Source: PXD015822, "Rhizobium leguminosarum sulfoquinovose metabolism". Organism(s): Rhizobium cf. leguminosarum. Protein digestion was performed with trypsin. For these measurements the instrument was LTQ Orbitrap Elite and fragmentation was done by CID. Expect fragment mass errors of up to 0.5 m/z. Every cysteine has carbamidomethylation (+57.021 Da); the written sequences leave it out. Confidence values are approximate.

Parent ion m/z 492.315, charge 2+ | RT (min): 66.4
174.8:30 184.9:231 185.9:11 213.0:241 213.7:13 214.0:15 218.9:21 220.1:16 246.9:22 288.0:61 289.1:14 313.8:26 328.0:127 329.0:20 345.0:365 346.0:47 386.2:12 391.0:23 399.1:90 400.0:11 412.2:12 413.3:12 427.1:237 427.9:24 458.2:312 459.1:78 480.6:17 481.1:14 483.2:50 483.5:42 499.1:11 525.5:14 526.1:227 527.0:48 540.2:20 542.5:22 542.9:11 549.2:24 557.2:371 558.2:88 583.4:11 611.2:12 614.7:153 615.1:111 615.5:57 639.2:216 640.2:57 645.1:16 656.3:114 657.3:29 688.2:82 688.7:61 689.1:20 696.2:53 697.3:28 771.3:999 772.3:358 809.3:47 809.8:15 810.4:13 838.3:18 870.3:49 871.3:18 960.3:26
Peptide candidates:
1) IVDVVIGLR	98%
Elemental formula: C45H82N12O12
Explained intensity: 82%
Observed mass: 982.615 Da
Fragment annotation:
- 174.8: y1
- 184.9: a2
- 213.0: b2
- 288.0: y2
- 328.0: b3
- 345.0: y3
- 399.1: a4
- 427.1: b4
- 427.9: b4 iso1
- 458.2: y4
- 459.1: y4 iso1
- 483.2: parent-H2O²⁺
- 526.1: b5
- 527.0: b5 iso1
- 540.2: y5-NH3
- 557.2: y5
- 558.2: y5 iso1
- 639.2: b6
- 640.2: b6 iso1
- 656.3: y6
- 657.3: y6 iso1
- 696.2: b7
- 697.3: b7 iso1
- 771.3: y7
- 772.3: y7 iso1
- 809.3: b8
- 870.3: y8
- 871.3: y8 iso1